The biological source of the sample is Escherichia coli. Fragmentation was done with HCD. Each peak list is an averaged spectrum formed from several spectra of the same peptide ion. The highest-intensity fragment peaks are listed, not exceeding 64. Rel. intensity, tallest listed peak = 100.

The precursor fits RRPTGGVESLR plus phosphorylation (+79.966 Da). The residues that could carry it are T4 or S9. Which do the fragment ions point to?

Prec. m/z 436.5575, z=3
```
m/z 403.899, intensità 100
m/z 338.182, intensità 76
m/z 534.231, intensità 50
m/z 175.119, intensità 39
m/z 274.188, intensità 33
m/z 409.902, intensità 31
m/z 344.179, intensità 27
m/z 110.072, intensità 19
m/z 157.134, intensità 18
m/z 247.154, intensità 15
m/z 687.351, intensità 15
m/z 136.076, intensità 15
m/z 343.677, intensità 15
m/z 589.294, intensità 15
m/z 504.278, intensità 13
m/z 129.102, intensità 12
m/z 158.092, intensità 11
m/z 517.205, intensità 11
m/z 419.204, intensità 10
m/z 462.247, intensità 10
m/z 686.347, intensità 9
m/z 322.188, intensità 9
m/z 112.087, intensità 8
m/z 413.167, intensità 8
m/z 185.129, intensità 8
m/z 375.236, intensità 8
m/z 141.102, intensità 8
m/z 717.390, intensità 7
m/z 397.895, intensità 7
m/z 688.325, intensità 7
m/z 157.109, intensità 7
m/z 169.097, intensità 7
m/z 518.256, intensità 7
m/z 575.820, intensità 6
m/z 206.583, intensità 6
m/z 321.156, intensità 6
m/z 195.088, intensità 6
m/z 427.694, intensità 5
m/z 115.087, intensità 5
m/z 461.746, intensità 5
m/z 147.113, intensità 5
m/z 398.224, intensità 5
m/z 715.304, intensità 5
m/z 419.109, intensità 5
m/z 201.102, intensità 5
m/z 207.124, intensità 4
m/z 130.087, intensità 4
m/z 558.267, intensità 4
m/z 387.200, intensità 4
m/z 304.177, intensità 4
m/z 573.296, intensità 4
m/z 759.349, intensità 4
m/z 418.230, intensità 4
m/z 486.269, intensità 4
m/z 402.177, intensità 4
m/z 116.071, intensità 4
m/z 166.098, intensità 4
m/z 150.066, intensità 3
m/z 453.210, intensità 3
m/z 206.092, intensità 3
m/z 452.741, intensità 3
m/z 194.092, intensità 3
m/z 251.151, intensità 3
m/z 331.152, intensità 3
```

The residue carrying it is T4: RRPT(+79.97)GGVESLR. The evidence from y3 at 375.236, y4 at 504.278 and y7 at 717.390 fits T4 and not S9.

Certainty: 0.99
Fragment matches: 112.09 Imm-R-NH3 | 157.11 b2 2+ | 158.09 y1-NH3 | 175.12 y1 | 247.15 b4-H3PO4 2+ | 304.18 b6-H3PO4 2+ | 375.24 y3 | 403.90 p-H3PO4 3+ | 418.23 b8-H3PO4 2+ | 461.75 b9-H3PO4 2+ | 486.27 y4-H2O | 504.28 y4 | 558.27 b10-H2O 2+ | 717.39 y7